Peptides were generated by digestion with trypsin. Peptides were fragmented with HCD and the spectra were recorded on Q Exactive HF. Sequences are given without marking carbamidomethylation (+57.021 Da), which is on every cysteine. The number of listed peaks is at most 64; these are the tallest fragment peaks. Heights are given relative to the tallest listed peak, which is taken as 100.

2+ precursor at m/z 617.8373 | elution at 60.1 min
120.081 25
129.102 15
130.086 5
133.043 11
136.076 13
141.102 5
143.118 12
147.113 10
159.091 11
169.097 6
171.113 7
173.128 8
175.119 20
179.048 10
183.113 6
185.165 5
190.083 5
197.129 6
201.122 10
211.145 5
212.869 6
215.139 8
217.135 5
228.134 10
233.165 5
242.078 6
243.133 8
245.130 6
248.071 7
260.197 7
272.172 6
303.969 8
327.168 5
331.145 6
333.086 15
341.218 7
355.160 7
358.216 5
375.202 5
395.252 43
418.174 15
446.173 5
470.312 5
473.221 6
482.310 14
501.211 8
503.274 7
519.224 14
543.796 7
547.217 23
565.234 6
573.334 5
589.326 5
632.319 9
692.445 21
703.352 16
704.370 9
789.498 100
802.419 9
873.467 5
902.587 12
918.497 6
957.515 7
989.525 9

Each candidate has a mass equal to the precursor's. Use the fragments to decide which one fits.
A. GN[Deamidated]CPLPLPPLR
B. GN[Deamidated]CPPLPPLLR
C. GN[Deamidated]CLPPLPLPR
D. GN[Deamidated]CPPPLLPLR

(C)
For the b and y ions, the match counts are 6 for A, 4 for B, 10 for C and 4 for D.

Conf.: 99%
Assignments: {"133.043": "immonium C(cam)", "175.119": "y1", "272.172": "y2", "333.086": "b3", "395.252": "y7²⁺", "418.174": "a4", "446.173": "b4", "482.310": "y4", "589.326": "y10²⁺", "692.445": "y6", "789.498": "y7", "902.587": "y8"}